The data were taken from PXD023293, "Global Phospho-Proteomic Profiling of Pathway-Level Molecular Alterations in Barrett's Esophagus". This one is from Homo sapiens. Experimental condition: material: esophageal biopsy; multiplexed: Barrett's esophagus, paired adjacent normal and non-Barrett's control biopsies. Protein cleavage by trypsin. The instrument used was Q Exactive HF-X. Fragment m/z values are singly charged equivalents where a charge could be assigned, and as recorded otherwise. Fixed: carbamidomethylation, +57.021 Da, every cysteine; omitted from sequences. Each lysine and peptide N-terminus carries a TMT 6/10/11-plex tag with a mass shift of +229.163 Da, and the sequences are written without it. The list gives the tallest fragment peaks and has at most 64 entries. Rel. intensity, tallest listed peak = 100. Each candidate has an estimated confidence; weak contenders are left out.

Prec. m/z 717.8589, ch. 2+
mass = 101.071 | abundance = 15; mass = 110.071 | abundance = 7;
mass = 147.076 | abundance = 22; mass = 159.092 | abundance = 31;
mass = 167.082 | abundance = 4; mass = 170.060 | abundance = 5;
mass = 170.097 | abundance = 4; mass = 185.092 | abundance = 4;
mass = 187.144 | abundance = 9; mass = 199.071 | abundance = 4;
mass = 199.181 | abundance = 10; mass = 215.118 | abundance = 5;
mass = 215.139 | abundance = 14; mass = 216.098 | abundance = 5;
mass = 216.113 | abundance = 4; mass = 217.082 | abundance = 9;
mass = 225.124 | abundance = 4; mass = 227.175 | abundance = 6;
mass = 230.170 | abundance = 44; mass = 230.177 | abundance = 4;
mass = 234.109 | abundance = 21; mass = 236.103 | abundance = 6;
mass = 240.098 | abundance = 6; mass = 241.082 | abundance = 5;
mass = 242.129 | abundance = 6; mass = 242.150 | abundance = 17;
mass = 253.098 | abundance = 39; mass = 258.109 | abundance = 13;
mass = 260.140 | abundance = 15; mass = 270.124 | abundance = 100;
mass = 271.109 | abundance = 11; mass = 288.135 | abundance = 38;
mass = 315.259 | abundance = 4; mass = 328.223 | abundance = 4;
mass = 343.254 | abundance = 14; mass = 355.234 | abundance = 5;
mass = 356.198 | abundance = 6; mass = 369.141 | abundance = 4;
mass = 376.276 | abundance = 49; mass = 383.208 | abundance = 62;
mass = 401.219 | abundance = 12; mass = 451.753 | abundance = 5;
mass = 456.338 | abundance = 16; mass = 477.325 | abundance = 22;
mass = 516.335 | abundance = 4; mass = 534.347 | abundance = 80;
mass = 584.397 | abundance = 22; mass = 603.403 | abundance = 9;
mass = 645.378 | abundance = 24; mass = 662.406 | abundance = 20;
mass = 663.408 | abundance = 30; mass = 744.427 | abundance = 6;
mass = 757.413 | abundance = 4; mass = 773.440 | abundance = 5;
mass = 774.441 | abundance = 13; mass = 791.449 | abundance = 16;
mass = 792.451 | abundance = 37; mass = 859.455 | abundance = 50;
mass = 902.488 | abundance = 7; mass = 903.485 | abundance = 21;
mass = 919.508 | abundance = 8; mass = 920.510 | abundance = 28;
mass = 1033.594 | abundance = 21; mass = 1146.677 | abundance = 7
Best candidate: LLQCDPSSASQ
Assignment confidence: 0.99
Formula: C56[13C]4H100N15[15N]O22S
Calculated monoisotopic mass: 1433.7023 Da
Precursor error: +0.6 ppm
Share of listed intensity explained: 21%
Measured neutral mass: 1433.703 Da
Cleavage: one end was not made by the enzyme
Order not shown by the fragments: P6-A9
Explained peaks:
- imm Q, 101.071
- y1, 147.076
- y2-H2O, 216.098
- y2-NH3, 217.082
- cleaved tag, 230.170
- y2, 234.109
- a1, 315.259
- b1, 343.254
- b2, 456.338
- b3, 584.397
- b4, 744.427
- b5, 859.455